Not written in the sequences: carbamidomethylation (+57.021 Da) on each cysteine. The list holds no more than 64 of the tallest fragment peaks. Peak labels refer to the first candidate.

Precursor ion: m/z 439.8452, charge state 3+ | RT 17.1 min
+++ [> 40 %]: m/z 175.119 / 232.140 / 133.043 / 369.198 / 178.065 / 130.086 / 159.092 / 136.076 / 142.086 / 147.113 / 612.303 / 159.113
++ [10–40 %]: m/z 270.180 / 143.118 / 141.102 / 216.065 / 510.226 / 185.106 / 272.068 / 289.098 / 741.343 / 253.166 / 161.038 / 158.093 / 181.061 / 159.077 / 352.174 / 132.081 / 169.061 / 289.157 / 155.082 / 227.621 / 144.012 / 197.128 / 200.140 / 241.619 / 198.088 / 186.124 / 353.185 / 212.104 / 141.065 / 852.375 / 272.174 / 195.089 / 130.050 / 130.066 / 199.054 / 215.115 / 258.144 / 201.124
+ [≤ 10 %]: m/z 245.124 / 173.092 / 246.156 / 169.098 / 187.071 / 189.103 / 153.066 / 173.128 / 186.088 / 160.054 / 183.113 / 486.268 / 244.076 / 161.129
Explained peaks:
m/z 175.12: y1 +R
m/z 232.14: y2 +G
m/z 369.20: y3 +H
m/z 185.11: y3++
m/z 612.30: y5 +GW
m/z 741.34: y6 +E
m/z 289.10: b2 +CQ
m/z 158.09: y1-NH3
m/z 215.12: y2-NH3
m/z 352.17: y3-NH3
m/z 852.38: y7-NH3
m/z 272.07: b2-NH3
m/z 133.04: a1
m/z 159.09: imm W
Proposed peptides:
1) CQCQEGWHGR (99%)
Chemical formula: C52H76N20O17S2
Calculated monoisotopic mass: 1316.5139 Da
Cleavages seen: 6 of 9
Source protein: Wnt inhibitory factor 1 (WIF1, Q9Y5W5)

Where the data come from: The analysed material came from Homo sapiens. Sample details: material: aqueous humor; method: label-free shotgun LC-MS/MS, Q Exactive. The sample was digested using trypsin. The spectra were recorded with HCD fragmentation.